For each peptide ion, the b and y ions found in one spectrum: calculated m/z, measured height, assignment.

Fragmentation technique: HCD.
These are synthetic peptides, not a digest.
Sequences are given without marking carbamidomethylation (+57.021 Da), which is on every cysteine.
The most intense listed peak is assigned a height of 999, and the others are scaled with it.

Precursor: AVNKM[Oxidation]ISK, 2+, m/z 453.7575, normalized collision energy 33
147.11 Th / 606 "y1+"
171.11 Th / 510 "b2+"
234.14 Th / 500 "y2+"
285.16 Th / 128 "b3+"
347.23 Th / 191 "y3+"
368.70 Th / 457 "y6++"
413.25 Th / 149 "b4+"
418.24 Th / 276 "y7++"
494.26 Th / 330 "y4+"
560.29 Th / 128 "b5+"
622.36 Th / 276 "y5+"
736.40 Th / 999 "y6+"
835.47 Th / 53 "y7+"

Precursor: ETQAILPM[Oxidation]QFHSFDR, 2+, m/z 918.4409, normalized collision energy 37
175.12 Th / 315 "y1+"
231.10 Th / 26 "b2+"
359.16 Th / 526 "b3+"
430.19 Th / 999 "b4+"
437.21 Th / 105 "y3+"
524.25 Th / 289 "y4+"
542.24 Th / 53 "y8++"
543.28 Th / 210 "b5+"
590.76 Th / 263 "y9++"
661.31 Th / 263 "y5+"
808.37 Th / 237 "y6+"
936.43 Th / 237 "y7+"
1083.47 Th / 26 "y8+"
1180.52 Th / 552 "y9+"
1293.60 Th / 158 "y10+"
1406.69 Th / 26 "y11+"

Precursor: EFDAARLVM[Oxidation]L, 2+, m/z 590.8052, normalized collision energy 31
132.10 Th / 307 "y1+"
277.12 Th / 99 "b2+"
279.14 Th / 680 "y2+"
378.21 Th / 66 "y3+"
392.15 Th / 44 "b3+"
402.21 Th / 22 "b7++"
491.29 Th / 22 "y4+"
525.26 Th / 110 "b9++"
647.39 Th / 198 "y5+"
690.32 Th / 121 "b6+"
718.43 Th / 417 "y6+"
789.47 Th / 417 "y7+"
803.40 Th / 187 "b7+"
902.47 Th / 395 "b8+"
904.49 Th / 999 "y8+"
1049.51 Th / 66 "b9+"
1051.56 Th / 55 "y9+"

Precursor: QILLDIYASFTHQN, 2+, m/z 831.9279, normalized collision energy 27
133.06 Th / 56 "y1+"
242.15 Th / 591 "b2+"
355.23 Th / 506 "b3+"
398.18 Th / 267 "y3+"
468.32 Th / 127 "b4+"
499.23 Th / 169 "y4+"
583.34 Th / 239 "b5+"
646.29 Th / 183 "y5+"
696.43 Th / 98 "b6+"
701.87 Th / 98 "b12++"
733.33 Th / 380 "y6+"
804.36 Th / 520 "y7+"
967.43 Th / 999 "y8+"
1080.51 Th / 324 "y9+"
1195.54 Th / 788 "y10+"
1308.62 Th / 492 "y11+"
1421.71 Th / 549 "y12+"

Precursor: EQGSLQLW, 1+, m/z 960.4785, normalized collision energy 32
205.10 Th / 999 "y1+"
258.11 Th / 785 "b2+"
315.13 Th / 250 "b3+"
318.18 Th / 678 "y2+"
402.16 Th / 392 "b4+"
446.24 Th / 285 "y3+"
515.25 Th / 714 "b5+"
643.30 Th / 464 "b6+"
756.39 Th / 428 "b7+"

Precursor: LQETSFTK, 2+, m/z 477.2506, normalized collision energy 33
147.11 Th / 330 "y1+"
242.15 Th / 300 "b2+"
248.16 Th / 480 "y2+"
395.23 Th / 240 "y3+"
482.26 Th / 300 "y4+"
583.31 Th / 400 "y5+"
712.35 Th / 999 "y6+"
840.41 Th / 280 "y7+"

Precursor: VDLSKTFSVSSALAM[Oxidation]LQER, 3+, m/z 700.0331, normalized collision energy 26
175.12 Th / 100 "y1+"
215.10 Th / 130 "b2+"
272.16 Th / 10 "b5++"
304.16 Th / 120 "y2+"
328.19 Th / 40 "b3+"
346.67 Th / 50 "y5++"
382.19 Th / 110 "y6++"
415.22 Th / 20 "b4+"
432.22 Th / 240 "y3+"
438.73 Th / 150 "y7++"
439.73 Th / 20 "b8++"
474.25 Th / 70 "y8++"
489.27 Th / 40 "b9++"
517.77 Th / 30 "y9++"
532.78 Th / 80 "b10++"
543.31 Th / 20 "b5+"
545.30 Th / 280 "y4+"
561.28 Th / 30 "y10++"
576.30 Th / 40 "b11++"
610.82 Th / 20 "y11++"
611.82 Th / 80 "b12++"
644.36 Th / 20 "b6+"
668.36 Th / 50 "b13++"
692.34 Th / 450 "y5+"
703.88 Th / 60 "b14++"
763.38 Th / 999 "y6+"
777.40 Th / 40 "b15++"
778.39 Th / 20 "y14++"
791.43 Th / 50 "b7+"
833.94 Th / 10 "b16++"
842.44 Th / 30 "y15++"
876.46 Th / 490 "y7+"
878.46 Th / 150 "b8+"
885.96 Th / 40 "y16++"
942.50 Th / 80 "y17++"
947.50 Th / 140 "y8+"
962.49 Th / 20 "b18++"
977.53 Th / 140 "b9+"
1000.01 Th / 30 "y18++"
1034.53 Th / 110 "y9+"
1064.56 Th / 50 "b10+"
1121.56 Th / 90 "y10+"
1151.59 Th / 20 "b11+"
1222.63 Th / 150 "b12+"
1335.72 Th / 30 "b13+"

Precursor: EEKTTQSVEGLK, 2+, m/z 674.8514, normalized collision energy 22
147.11 Th / 180 "y1+"
259.09 Th / 60 "b2+"
260.20 Th / 20 "y2+"
317.22 Th / 250 "y3+"
387.19 Th / 140 "b3+"
446.26 Th / 110 "y4+"
488.24 Th / 130 "b4+"
545.26 Th / 40 "b10++"
545.33 Th / 50 "y5+"
545.81 Th / 999 "y10++"
589.28 Th / 70 "b5+"
610.33 Th / 779 "y11++"
632.36 Th / 230 "y6+"
717.34 Th / 80 "b6+"
760.42 Th / 140 "y7+"
861.47 Th / 330 "y8+"
903.44 Th / 50 "b8+"
962.52 Th / 629 "y9+"
1032.48 Th / 100 "b9+"
1089.51 Th / 30 "b10+"
1090.61 Th / 110 "y10+"

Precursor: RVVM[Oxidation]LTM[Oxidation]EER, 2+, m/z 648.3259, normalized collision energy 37
175.12 Th / 620 "y1+"
304.16 Th / 999 "y2+"
355.25 Th / 69 "b3+"
433.20 Th / 34 "y3+"
502.28 Th / 69 "b4+"
615.36 Th / 34 "b5+"

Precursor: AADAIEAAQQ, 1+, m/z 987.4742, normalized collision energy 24
147.08 Th / 40 "y1+"
258.11 Th / 140 "b3+"
275.14 Th / 210 "y2+"
329.15 Th / 260 "b4+"
346.17 Th / 100 "y3+"
417.21 Th / 300 "y4+"
442.23 Th / 290 "b5+"
546.25 Th / 350 "y5+"
571.27 Th / 539 "b6+"
642.31 Th / 999 "b7+"
659.34 Th / 70 "y6+"
713.35 Th / 949 "b8+"
730.37 Th / 100 "y7+"
841.41 Th / 390 "b9+"
845.40 Th / 20 "y8+"

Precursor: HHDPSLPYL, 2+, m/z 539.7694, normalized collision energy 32
132.10 Th / 90 "y1+"
275.13 Th / 310 "b2+"
287.62 Th / 30 "b5++"
295.17 Th / 220 "y2+"
344.16 Th / 40 "b6++"
390.15 Th / 330 "b3+"
392.22 Th / 420 "y3+"
392.69 Th / 110 "b7++"
487.20 Th / 20 "b4+"
505.30 Th / 10 "y4+"
574.24 Th / 150 "b5+"
687.32 Th / 999 "b6+"
947.44 Th / 70 "b8+"